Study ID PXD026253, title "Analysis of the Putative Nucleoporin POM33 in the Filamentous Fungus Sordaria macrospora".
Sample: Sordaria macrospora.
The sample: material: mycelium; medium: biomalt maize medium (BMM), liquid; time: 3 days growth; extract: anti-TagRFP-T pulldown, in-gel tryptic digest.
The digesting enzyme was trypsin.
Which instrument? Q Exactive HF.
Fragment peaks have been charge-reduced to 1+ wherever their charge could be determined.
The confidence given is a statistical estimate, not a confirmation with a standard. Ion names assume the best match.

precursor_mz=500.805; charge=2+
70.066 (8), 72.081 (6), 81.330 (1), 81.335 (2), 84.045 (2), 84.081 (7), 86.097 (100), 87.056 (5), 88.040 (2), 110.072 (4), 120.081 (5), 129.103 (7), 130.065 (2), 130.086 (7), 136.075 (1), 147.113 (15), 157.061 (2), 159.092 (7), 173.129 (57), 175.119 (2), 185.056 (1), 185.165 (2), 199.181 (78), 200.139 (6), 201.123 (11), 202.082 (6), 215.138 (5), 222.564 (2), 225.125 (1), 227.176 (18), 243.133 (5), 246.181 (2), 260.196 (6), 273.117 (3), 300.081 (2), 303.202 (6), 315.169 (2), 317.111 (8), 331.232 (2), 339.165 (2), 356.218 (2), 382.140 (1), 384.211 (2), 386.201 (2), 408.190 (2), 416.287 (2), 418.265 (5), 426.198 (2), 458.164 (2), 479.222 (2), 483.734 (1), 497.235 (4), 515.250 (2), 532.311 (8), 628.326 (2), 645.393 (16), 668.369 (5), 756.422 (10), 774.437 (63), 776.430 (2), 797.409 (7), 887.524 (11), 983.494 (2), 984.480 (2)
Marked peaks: Imm-L/I 86.097 | a2 199.181 | y7 774.437 | b2 227.176 | y6 645.393 | y1 147.113 | y4-NH3^2 201.123 | y8 887.524 | y7-H2O 756.422 | y5 532.311 | y1-H2O 129.103 | Imm-K-NH3 84.081 | y1-NH3 130.086 | y2 260.196 | NS internal 202.082 | IE internal 243.133 | Imm-N 87.056 | y4 418.265 | IE-CO internal 215.138 | LNSA internal 386.201 | y3 331.232 | b3 356.218 | LNS internal 315.169 | Imm-E-H2O 84.045 | IE-H2O internal 225.125
Putative peptide: LIELNSALK [0.99]
Modifications: none
Explained intensity: 70%
Cleavages seen: 8 of 8
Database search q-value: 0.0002
From protein: Transport protein USO1 (SMACR_09359, A0A8S8ZFR5)
Order taken from the database: none